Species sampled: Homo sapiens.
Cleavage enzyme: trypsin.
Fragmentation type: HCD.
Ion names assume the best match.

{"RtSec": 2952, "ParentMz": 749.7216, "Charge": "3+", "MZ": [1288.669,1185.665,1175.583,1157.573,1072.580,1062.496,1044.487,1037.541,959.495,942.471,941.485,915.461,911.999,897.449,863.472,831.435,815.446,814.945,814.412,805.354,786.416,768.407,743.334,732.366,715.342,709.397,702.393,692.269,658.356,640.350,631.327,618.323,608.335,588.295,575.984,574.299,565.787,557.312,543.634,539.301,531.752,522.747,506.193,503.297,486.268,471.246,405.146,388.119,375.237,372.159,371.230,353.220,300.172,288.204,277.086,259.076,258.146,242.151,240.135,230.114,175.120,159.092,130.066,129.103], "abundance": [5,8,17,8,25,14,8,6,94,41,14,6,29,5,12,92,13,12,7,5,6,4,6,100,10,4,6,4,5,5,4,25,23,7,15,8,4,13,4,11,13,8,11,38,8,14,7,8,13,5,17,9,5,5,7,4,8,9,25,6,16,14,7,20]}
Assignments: 175.120 y1 +R, 288.204 y2 +L, 375.237 y3 +S, 503.297 y4 +Q, 618.323 y5 +D, 732.366 y6 +N, 831.435 y7 +V, 959.495 y8 +Q, 1072.580 y9 +L, 1185.665 y10 +L, 258.146 b2 +EK, 371.230 b3 +I, 557.312 b4 +W, 658.356 b5 +T, 786.416 b6 +Q, 915.461 b7 +E, 1062.496 b8 +M(ox), 531.752 b8^2, 1175.583 b9 +L, 588.295 b9^2, 1288.669 b10 +L, 486.268 y4-NH3, 715.342 y6-NH3, 814.412 y7-NH3, 941.485 y8-H2O, 942.471 y8-NH3, 471.246 y8-H2O^2, 240.135 b2-H2O, 353.220 b3-H2O, 539.301 b4-H2O, 640.350 b5-H2O, 768.407 b6-H2O, 897.449 b7-H2O, 1044.487 b8-H2O, 522.747 b8-H2O^2, 1157.573 b9-H2O, 230.114 int(TQ), 242.151 int(LQ), 259.076 int(EM(ox)-H2O), 277.086 int(EM(ox)), 300.172 int(IW), 405.146 int(QEM(ox)), 506.193 int(TQEM(ox)), 159.092 immonium W
ID: EKIWTQEM(ox)LLQVNDQSLR
Match confidence: confident, 99%
Modifications: oxidation on M8 | Chemical formula: C97H159N27O32S | Precursor mass error: +2.9 ppm | Matched intensity: 79% | Bonds covered: 16 of 17 | Precursor neutral mass: 2246.143 Da